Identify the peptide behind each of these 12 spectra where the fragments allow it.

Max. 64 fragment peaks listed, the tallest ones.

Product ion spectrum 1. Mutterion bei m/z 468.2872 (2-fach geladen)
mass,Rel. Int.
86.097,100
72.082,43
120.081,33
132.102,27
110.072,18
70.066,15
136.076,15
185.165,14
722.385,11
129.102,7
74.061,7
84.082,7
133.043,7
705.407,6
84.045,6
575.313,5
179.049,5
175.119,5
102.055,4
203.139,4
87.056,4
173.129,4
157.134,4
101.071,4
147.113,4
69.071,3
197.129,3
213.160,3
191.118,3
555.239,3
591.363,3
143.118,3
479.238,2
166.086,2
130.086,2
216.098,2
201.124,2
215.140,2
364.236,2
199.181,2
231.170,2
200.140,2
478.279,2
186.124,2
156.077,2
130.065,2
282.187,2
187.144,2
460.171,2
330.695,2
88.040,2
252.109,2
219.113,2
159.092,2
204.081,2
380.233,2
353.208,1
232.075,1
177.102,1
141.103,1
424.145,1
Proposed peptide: LIHNLNVI [55%]
Labelled peaks: 72.082 imm V, 86.097 imm L/I, 87.056 imm N, 110.072 imm H, 132.102 y1, 199.181 a2, 213.160 y2-H2O, 231.170 y2, 252.109 internal-HN, 353.208 b6++, 364.236 b3, 478.279 b4, 479.238 internal-HNLN, 591.363 b5, 705.407 b6

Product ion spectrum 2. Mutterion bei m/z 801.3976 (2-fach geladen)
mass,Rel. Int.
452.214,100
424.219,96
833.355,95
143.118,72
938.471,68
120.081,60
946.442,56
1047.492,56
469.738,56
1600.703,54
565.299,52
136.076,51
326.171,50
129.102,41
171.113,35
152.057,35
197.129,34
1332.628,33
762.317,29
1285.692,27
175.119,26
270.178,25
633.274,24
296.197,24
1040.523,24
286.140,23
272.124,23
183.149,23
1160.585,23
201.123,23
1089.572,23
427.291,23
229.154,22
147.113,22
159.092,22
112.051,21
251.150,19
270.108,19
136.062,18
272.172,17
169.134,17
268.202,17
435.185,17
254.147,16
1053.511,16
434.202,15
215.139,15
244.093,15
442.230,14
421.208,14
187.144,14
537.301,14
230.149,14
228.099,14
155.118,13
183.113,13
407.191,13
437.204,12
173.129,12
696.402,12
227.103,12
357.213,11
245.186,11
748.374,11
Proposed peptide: GIVGDLTIAESNC[Carbamidomethyl]PR [99%]
Modifications: carbamidomethylation on C13; Monoisotopic mass: 1600.7879 Da
Labelled peaks: 143.118 a2, 171.113 b2, 175.119 y1, 270.178 b3, 272.124 internal-VGD, 272.172 y2, 286.140 internal-GDL, 424.219 b5-H2O, 442.230 b5, 537.301 b6-H2O, 633.274 y5, 762.317 y6, 833.355 y7, 946.442 y8, 1047.492 y9, 1160.585 y10, 1332.628 y12

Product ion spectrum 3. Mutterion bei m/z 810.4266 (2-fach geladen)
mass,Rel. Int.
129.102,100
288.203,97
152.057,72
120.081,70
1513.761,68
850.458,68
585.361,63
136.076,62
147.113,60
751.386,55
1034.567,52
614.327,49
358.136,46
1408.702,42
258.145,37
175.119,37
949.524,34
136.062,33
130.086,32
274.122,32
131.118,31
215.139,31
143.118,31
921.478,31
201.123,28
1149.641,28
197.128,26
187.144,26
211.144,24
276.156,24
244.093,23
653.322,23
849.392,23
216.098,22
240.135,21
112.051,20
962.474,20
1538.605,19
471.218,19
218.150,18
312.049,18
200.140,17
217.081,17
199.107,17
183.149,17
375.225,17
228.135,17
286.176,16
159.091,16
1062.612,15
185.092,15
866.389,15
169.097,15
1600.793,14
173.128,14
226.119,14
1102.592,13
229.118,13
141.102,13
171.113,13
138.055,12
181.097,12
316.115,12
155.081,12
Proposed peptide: [Carbamidomethyl]-GENLSLVVHGPGDIR [55%]; else GE[Carbamidomethyl]NLSLVVHGPGDIR [10%]
Positional isomers that this scan does not fully resolve.
Labelled peaks under the best match: 175.119 y1, 216.098 a2, 244.093 b2, 288.203 y2, 358.136 b3, 471.218 b4, 614.327 y6, 653.322 b6-H2O, 751.386 y7, 850.458 y8, 949.524 y9, 1062.612 y10, 1149.641 y11

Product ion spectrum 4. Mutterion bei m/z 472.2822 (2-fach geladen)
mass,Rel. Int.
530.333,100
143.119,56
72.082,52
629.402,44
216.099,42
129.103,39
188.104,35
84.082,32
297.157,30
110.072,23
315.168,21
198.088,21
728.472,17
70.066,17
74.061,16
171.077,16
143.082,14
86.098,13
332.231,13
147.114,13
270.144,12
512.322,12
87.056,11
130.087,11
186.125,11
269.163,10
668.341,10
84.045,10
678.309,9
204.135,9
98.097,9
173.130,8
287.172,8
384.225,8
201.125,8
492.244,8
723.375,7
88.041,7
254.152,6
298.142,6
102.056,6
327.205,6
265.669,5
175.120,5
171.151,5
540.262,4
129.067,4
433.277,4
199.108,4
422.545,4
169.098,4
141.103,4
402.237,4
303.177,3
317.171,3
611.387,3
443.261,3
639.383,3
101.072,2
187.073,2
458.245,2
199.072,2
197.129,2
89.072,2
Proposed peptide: NTVVPTK[Carbamidomethyl]K [75%]
Labelled peaks: 70.066 imm P, 72.082 imm V, 74.061 imm T, 84.082 imm K-NH3, 87.056 a1, 129.103 y1-H2O, 130.087 y1-NH3, 147.114 y1, 173.130 internal-TV-CO, 188.104 a2, 197.129 internal-VP, 198.088 b2-H2O, 199.072 b2-NH3, 199.108 internal-PT, 201.125 internal-TV, 216.099 b2, 265.669 y4++, 287.172 a3, 297.157 b3-H2O, 298.142 b3-NH3, 315.168 b3, 332.231 y2, 384.225 internal-PTK[Carbamidomethyl], 433.277 y3, 512.322 y4-H2O, 530.333 y4, 611.387 y5-H2O, 629.402 y5, 728.472 y6

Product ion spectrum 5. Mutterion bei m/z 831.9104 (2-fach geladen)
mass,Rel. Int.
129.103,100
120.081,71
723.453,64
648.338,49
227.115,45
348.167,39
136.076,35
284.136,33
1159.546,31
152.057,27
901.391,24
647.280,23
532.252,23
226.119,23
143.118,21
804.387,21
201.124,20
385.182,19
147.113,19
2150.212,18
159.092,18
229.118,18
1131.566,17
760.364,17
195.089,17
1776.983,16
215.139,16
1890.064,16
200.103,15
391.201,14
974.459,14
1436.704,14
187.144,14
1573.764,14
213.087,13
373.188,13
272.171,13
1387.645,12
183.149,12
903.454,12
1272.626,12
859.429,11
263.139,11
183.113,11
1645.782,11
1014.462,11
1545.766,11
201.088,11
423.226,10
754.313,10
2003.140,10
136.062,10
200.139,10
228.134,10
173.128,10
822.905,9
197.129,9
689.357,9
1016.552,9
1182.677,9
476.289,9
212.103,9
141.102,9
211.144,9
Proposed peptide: KFDLGQDVIDFTGHA [99%]
Modifications: none; Monoisotopic mass: 1661.8049 Da
Labelled peaks: 120.081 imm F, 227.115 y2, 284.136 y3, 373.188 b3-H2O, 385.182 y4, 391.201 b3, 532.252 y5, 647.280 y6, 689.357 b6, 760.364 y7, 804.387 b7, 822.905 parent-H2O++, 859.429 y8, 903.454 b8, 974.459 y9, 1016.552 b9, 1131.566 b10, 1159.546 y11, 1272.626 y12, 1387.645 y13, 1436.704 b13, 1545.766 a14, 1573.764 b14

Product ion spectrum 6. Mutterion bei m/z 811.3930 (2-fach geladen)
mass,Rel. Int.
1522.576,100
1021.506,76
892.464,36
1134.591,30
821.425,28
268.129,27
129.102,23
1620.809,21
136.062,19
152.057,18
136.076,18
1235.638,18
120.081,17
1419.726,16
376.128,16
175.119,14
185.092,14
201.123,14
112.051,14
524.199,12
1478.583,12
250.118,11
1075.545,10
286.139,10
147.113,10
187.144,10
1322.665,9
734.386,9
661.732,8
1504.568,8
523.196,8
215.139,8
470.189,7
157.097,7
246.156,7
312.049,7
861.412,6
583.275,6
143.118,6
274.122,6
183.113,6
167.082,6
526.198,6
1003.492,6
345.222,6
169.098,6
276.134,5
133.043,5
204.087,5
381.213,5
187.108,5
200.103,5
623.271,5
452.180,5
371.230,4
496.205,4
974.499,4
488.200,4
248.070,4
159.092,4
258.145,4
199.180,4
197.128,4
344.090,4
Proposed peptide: SDPSTIEASNFQVAR [99%]
Modifications: none; Monoisotopic mass: 1620.7744 Da
Labelled peaks: 120.081 imm F, 175.119 y1, 246.156 y2, 268.129 internal-PST-H2O, 286.139 internal-PST, 345.222 y3, 470.189 b5-H2O, 488.200 b5, 583.275 b6-H2O, 821.425 y7, 892.464 y8, 1003.492 y9-H2O, 1021.506 y9, 1134.591 y10, 1235.638 y11, 1322.665 y12, 1419.726 y13

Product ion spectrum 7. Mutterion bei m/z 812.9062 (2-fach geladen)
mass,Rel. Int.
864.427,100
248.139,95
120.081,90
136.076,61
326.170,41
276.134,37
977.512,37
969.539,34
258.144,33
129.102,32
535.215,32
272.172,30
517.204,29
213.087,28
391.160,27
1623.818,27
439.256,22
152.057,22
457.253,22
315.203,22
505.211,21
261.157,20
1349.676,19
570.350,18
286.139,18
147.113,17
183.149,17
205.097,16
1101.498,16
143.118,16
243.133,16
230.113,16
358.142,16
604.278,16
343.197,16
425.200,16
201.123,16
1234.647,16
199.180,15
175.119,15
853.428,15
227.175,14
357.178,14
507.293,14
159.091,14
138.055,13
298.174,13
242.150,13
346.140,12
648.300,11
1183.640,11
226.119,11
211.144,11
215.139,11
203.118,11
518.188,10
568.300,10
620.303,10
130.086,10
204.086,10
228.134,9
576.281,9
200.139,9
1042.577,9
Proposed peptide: [Carbamidomethyl]-AFDSGIIPMEFVNK [70%]
Labelled peaks: 120.081 imm F, 129.102 y1-H2O, 130.086 y1-NH3, 147.113 y1, 248.139 a2, 258.144 internal-SGI, 261.157 y2, 276.134 b2, 343.197 y3-NH3, 358.142 internal-PME, 391.160 b3, 505.211 internal-PMEF, 507.293 y4, 517.204 b5-H2O, 535.215 b5, 604.278 internal-PMEFV, 620.303 a6, 648.300 b6, 864.427 y7, 977.512 y8, 1234.647 y11, 1349.676 y12

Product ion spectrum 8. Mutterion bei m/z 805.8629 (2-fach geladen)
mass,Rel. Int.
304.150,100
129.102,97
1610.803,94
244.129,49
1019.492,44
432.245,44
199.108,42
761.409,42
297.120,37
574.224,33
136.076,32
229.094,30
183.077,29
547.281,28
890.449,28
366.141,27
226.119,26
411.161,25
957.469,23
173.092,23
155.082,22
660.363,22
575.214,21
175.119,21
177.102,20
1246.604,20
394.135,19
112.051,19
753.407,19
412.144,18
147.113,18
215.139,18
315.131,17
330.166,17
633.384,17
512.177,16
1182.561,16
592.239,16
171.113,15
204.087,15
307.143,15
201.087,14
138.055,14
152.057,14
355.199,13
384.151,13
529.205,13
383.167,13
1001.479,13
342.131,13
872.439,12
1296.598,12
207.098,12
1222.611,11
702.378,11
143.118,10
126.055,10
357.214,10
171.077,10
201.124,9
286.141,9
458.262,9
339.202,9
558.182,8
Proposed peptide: EANNYEETLDKPTS [99%]
Modifications: none; Monoisotopic mass: 1609.7108 Da
Labelled peaks: 136.076 imm Y, 171.113 internal-PT-CO, 173.092 a2, 183.077 b2-H2O, 199.108 internal-PT, 201.087 b2, 207.098 y2, 215.139 internal-TL, 229.094 internal-NN, 244.129 internal-DK, 286.141 y3-H2O, 297.120 b3-H2O, 304.150 y3, 315.131 b3, 330.166 internal-TLD, 357.214 internal-LDK, 411.161 b4-H2O, 412.144 b4-NH3, 432.245 y4, 458.262 internal-TLDK, 574.224 b5-H2O, 575.214 b5-NH3, 592.239 b5, 660.363 y6, 761.409 y7, 872.439 y8-H2O, 890.449 y8, 1001.479 y9-H2O, 1019.492 y9, 1182.561 y10, 1296.598 y11

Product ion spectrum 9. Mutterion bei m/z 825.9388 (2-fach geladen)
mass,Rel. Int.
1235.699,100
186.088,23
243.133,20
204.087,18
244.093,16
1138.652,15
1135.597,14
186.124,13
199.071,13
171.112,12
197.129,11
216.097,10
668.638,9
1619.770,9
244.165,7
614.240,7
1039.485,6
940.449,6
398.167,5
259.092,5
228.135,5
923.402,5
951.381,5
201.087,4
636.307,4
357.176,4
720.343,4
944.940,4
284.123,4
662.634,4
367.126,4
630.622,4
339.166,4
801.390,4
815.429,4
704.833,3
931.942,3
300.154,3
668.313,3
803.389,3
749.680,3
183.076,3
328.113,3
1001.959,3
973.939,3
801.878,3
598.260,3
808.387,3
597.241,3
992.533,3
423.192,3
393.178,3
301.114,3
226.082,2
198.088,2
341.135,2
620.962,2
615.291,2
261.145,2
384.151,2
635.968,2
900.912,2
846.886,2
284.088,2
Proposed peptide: EATNPPIIQEEK[Carbamidomethyl]PK [20%]; else EATNPPIIQE[Carbamidomethyl]EKPK [10%]; else EATNPPIIQEE[Carbamidomethyl]KPK [10%]
Positional isomers that this scan does not fully resolve.
Labelled peaks under the best match: 183.076 b2-H2O, 201.087 b2, 244.165 y2, 284.123 b3-H2O, 398.167 b4-H2O, 815.429 y6, 1138.652 y9, 1235.699 y10

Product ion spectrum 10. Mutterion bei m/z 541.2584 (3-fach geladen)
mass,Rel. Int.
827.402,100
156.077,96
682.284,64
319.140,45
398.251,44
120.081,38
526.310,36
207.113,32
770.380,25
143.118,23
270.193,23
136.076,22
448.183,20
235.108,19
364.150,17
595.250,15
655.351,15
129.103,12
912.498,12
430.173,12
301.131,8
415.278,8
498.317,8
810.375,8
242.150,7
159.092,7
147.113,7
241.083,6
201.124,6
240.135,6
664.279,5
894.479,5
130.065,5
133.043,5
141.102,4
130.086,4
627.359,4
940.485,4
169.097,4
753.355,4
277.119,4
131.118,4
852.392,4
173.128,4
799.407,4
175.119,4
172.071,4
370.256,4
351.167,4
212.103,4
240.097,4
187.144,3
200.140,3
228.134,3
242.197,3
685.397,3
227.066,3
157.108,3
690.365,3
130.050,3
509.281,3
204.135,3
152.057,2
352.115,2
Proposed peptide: RLQQEDGISFEYH [99%]
Modifications: none; Monoisotopic mass: 1620.7532 Da
Labelled peaks: 120.081 imm F, 136.076 imm Y, 156.077 y1, 173.128 internal-IS-CO, 201.124 internal-IS, 207.113 internal-SF-CO, 235.108 internal-SF, 242.150 internal-LQ, 242.197 a2, 270.193 b2, 277.119 internal-FE, 301.131 y2-H2O, 319.140 y2, 364.150 internal-SFE, 370.256 a3, 398.251 b3, 430.173 y3-H2O, 448.183 y3, 498.317 a4, 509.281 b4-NH3, 526.310 b4, 595.250 y4, 627.359 a5, 655.351 b5, 664.279 y5-H2O, 682.284 y5, 753.355 b6-NH3, 770.380 b6, 799.407 a7, 810.375 b7-NH3, 827.402 b7, 852.392 y7, 940.485 b8

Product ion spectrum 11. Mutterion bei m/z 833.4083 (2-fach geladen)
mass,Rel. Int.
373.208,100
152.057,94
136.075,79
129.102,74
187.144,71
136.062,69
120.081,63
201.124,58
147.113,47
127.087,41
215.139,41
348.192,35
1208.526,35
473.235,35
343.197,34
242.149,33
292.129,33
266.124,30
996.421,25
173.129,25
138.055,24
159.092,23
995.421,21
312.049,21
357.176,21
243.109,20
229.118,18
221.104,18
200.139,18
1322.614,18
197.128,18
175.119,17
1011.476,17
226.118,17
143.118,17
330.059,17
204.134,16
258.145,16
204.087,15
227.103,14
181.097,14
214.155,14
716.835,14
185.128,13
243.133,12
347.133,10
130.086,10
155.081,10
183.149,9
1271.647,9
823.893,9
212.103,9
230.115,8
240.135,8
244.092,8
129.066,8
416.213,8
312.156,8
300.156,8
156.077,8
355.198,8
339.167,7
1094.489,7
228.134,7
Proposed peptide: [Carbamidomethyl]-AHEGEIGDLTLGPDGK [35%]
Labelled peaks: 129.066 b1, 129.102 y1-H2O, 130.086 y1-NH3, 147.113 y1, 204.134 y2, 266.124 b2, 416.213 y4, 473.235 y5, 1271.647 y13

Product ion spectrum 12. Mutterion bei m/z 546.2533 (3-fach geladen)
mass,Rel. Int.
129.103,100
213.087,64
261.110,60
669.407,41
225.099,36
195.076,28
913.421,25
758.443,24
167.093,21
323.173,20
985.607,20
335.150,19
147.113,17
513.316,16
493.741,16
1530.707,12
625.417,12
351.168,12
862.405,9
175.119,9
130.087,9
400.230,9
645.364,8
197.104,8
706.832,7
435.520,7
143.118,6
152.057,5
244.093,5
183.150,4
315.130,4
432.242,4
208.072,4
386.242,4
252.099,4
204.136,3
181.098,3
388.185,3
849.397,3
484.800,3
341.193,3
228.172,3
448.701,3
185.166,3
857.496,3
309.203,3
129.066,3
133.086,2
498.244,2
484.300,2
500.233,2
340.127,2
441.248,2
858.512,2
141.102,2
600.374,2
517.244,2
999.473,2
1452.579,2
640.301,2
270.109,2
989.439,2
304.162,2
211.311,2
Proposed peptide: SHDQAVHTYQEH[Carbamidomethyl]K [75%]
Labelled peaks: 129.103 y1-H2O, 130.087 y1-NH3, 147.113 y1, 197.104 a2, 225.099 b2, 261.110 b5-H2O++, 270.109 b5++, 315.130 internal-DQA, 340.127 b3, 341.193 y2, 388.185 b7++, 500.233 y7++, 517.244 y12+++, 640.301 y10-H2O++, 706.832 y11++, 862.405 y6, 999.473 y7

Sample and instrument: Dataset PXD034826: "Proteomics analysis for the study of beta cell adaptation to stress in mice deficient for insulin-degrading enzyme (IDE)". Material from Mus musculus was analysed. Protein digestion was performed with trypsin. Recorded on timsTOF. Charge deconvolution was applied to those fragments whose charge was readable.